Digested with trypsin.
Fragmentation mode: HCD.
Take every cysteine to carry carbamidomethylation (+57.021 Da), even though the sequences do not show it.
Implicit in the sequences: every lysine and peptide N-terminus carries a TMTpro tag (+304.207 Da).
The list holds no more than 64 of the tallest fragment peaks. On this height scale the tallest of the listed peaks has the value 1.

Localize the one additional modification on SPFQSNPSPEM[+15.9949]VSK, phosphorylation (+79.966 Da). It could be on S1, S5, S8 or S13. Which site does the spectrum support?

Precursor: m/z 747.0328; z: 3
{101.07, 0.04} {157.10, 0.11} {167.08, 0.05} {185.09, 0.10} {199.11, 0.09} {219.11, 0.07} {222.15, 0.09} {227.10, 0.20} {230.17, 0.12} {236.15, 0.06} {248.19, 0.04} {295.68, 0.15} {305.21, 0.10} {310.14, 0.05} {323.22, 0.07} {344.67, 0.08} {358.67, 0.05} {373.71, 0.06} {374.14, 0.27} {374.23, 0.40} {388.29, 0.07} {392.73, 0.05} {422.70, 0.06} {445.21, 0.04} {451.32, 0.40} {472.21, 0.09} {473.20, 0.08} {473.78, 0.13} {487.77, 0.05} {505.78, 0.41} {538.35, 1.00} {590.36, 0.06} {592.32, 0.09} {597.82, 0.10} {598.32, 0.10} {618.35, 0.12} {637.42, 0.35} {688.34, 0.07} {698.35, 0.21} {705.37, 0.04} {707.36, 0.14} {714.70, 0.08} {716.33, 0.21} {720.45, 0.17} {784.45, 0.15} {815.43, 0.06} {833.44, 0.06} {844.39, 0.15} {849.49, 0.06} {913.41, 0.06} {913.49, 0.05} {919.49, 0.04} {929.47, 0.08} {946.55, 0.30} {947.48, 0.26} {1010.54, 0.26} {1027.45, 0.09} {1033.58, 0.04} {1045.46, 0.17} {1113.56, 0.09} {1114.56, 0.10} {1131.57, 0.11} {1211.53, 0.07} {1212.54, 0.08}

The signal assigned to y10^2 at 698.35, b3 at 716.33 and b4 at 844.39 is compatible with S1 and not with S5. Checked against y10^2 at 698.35, b3 at 716.33 and b6 at 1045.46: S1 fits, no fit for S8. Take y6^2 at 505.78, y2 at 538.35 and y3 at 637.42: this evidence fits S1 and not S13. So it is S1: S[+79.9663]PFQSNPSPEM[+15.9949]VSK.

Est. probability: 0.99
Peaks accounted for: y2 = 538.35; y6^2 = 505.78; y1 = 451.32; y3 = 637.42; y6-CH4SO = 946.55; int PEM[+15.9949] = 374.14; b6-H3PO4 = 947.48; y6 = 1010.54; b3 = 716.33; y10^2 = 698.35; int PE = 227.10; y4-CH4SO = 720.45; b6 = 1045.46; y4 = 784.45; b4 = 844.39; y6-CH4SO^2 = 473.78; b3-H3PO4 = 618.35; int PS-CO = 157.10; b8-H3PO4 = 1131.57; cleaved tag = 305.21; int PS = 185.09; y8^2+i = 598.32; y8^2 = 597.82; int PE-CO = 199.11; b6-H2O = 1027.45; b1 = 472.21; b8-H2O+i = 1212.54; int PEM[+15.9949]V = 473.20; b8-H2O = 1211.53; a3 = 688.34; b5-H2O = 913.41; y5-CH4SO = 849.49; b5-H3PO4 = 833.44; y4^2 = 392.73; y5 = 913.49; int PS-H2O = 167.08; imm(Q) = 101.07; y7-CH4SO = 1033.58